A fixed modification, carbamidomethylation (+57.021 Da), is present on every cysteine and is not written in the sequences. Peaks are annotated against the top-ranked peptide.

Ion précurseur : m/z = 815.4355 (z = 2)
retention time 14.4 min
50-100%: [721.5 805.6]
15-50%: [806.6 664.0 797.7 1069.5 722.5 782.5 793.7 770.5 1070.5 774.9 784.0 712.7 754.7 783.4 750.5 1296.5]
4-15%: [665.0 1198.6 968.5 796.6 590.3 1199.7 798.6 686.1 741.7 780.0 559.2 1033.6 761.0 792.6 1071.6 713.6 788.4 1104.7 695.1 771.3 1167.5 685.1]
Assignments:
- 685.1: y_13²⁺
- 721.5: y_7
- 722.5: y_7 13C
- 1033.6: y_10
- 1104.7: y_11
- 1167.5: b_11-NH3
Assignment: M[Oxidation]IHKAPNTSSTIVSK
Conf.: 90%
Calculated monoisotopic mass: 1628.8556 Da; Error: +0.5 ppm; Bonds covered: 4 of 14; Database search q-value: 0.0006; Protein's organism: Staphylococcus aureus

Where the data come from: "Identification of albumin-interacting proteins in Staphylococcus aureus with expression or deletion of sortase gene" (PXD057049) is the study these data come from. The sample was sourced from Staphylococcus aureus. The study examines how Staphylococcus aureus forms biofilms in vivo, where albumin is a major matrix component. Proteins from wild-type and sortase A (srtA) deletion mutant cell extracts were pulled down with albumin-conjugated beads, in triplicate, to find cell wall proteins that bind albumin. Proteolysis was carried out with trypsin. Data were collected with CID fragmentation on LTQ Orbitrap Elite. Fragment masses are of low resolution, good to about 0.5 m/z.